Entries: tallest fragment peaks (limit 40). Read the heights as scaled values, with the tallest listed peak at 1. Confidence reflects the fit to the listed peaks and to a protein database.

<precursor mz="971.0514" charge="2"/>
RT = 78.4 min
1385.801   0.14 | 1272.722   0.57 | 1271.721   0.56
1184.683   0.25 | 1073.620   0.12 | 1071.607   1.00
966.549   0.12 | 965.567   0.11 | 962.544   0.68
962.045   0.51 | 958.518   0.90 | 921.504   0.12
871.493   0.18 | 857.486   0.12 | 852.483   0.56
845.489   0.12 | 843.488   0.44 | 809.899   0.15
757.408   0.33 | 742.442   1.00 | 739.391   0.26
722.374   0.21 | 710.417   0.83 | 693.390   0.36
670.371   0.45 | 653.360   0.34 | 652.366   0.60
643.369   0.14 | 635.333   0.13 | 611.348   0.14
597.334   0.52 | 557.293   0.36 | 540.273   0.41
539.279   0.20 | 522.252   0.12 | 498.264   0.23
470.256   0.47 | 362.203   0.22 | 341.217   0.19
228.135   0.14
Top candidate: QVLESISIIDTPGILSGAK (firm, 99%)
Formula: C86H149N21O29; Calculated monoisotopic mass: 1940.0830 Da; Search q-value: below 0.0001; Protein match: EH domain-containing protein 2 (EHD2, Q9NZN4); Specificity: one end was not made by the enzyme
Peak identities: y4 (362.203), y8 (742.442), y9 (843.488), y10 (958.518), y11 (1071.607), y12 (1184.683), y13 (1271.721), y17 2+ (857.486), b2 (228.135), b3 (341.217), b4 (470.256), b5 (557.293), b6 (670.371), b7 (757.408), b5-H2O (539.279), b5-NH3 (540.273), b6-H2O (652.366), b6-NH3 (653.360), b7-H2O (739.391), b8-H2O (852.483), b9-H2O (965.567), b9-NH3 (966.549), precursor-H2O 2+ (962.045), precursor-NH3 2+ (962.544), y13 iso1 (1272.722)

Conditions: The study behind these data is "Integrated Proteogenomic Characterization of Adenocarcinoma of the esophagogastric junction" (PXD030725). Sample from Homo sapiens. Digestion: trypsin. Mass spectrometer: autoflex.